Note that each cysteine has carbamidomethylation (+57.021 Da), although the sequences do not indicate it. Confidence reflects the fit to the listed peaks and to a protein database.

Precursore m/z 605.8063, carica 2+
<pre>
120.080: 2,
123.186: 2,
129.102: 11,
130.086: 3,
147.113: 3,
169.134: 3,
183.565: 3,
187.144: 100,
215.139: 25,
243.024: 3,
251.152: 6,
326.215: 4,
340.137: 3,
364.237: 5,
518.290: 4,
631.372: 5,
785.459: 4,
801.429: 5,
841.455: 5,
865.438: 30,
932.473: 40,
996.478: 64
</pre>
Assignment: TIMSM[+15.9949]LEEIK 99%
Modified residues: oxidation on M5
Calculated mass: 1209.5985 Da
Error: -0.4 ppm
Explained intensity: 74%
Bond coverage: 5 of 9
Protein: SH3 domain-containing kinase-binding protein 1-like isoform X1 (LOC113500745, A0A7E5WB70)
Neutral mass: 1209.598 Da
Matched peaks:
<pre>
120.080: 2 <unassigned>,
123.186: 2 <unassigned>,
129.102: 11 <y1-H2O+>,
130.086: 3 <y1-NH3+>,
147.113: 3 <y1+>,
169.134: 3 <unassigned>,
183.565: 3 <unassigned>,
187.144: 100 <a2+>,
215.139: 25 <b2+>,
243.024: 3 <unassigned>,
251.152: 6 <unassigned>,
326.215: 4 <unassigned>,
340.137: 3 <unassigned>,
364.237: 5 <unassigned>,
518.290: 4 <y4+>,
631.372: 5 <y5+>,
785.459: 4 <unassigned>,
801.429: 5 <unassigned>,
841.455: 5 <unassigned>,
865.438: 30 <y7+>,
932.473: 40 <unassigned>,
996.478: 64 <y8+>
</pre>

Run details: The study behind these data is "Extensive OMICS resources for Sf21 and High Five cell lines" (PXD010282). Species in the dataset: Spodoptera frugiperda and Trichoplusia ni. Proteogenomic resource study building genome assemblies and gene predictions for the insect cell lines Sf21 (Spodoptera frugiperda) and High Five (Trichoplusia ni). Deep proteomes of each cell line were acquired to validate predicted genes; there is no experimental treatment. Conditions of this sample: strain: High Five; material: cells; extract: tryptic peptides, high pH reversed-phase prefractionated; method: MaxQuant Andromeda peak list, HCD FTMS. Proteins were cut into peptides with trypsin. Where isotope peaks gave a fragment's charge, it was converted to its singly charged m/z.